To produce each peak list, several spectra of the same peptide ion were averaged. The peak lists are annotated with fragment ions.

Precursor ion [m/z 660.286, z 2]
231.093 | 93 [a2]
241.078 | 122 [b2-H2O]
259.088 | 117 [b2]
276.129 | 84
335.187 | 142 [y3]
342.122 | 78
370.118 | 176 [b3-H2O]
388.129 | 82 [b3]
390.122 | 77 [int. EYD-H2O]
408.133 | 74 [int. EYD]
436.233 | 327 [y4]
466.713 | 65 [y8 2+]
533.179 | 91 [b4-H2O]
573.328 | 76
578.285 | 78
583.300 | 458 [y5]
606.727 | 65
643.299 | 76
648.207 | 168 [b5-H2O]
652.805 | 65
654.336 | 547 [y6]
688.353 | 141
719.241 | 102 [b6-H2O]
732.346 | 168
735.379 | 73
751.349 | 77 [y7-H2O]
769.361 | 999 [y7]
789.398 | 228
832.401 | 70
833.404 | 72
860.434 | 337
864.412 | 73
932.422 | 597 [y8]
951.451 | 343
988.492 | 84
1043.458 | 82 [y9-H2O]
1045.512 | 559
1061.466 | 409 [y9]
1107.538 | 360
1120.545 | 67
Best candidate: EEEYDAFTSTK 99%
Mods: none
Share of listed intensity explained: 61%
Stretches of unproven order: S9-K11

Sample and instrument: organism=Zea mays. The fragmentation method was CID.